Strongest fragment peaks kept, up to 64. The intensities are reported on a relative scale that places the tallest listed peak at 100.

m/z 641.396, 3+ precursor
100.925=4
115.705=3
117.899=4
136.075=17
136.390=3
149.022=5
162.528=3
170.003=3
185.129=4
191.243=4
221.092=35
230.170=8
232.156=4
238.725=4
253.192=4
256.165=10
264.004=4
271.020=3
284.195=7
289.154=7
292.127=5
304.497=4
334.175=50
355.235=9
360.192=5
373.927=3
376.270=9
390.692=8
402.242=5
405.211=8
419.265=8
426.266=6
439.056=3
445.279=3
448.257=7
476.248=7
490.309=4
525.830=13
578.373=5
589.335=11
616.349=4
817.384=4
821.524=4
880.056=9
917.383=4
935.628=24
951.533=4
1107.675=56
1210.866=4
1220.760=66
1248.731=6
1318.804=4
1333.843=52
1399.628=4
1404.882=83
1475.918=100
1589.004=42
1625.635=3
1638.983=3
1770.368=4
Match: YGLLAAILGDK[+229.1629]TTK[+229.1629]
How sure: 0.99
Close rivals: none close
Mods: a TMT 6/10/11-plex tag on K11 and a TMT 6/10/11-plex tag on K14 | Share of listed intensity explained: 76% | Backbone bonds with an ion: 11 of 13 | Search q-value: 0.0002 | Organism: Mus musculus | Order not shown by the fragments: T12-K14
Labelled peaks:
y3 578.373
y4 935.628
y5 2+ 525.830
y6 1107.675
y7 1220.760
y8 1333.843
y9 1404.882
y10 1475.918
y11 1589.004
y13 2+ 880.056
b2 221.092
b3 334.175
b6 589.335
LA internal 185.129
LAA internal 256.165
GLL internal 284.195
GLLA internal 355.235
imm(Y) 136.075
cleaved tag 230.170

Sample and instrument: Source organism: Mus musculus. Sample conditions: material: brain myelin; mixed conditions: wild type and FA2H knockout at 6, 13 and 17 months. Digestion enzyme: trypsin. The experiment used LTQ Orbitrap Velos as its mass spectrometer. Fragment peaks have been charge-reduced to 1+ wherever their charge could be determined.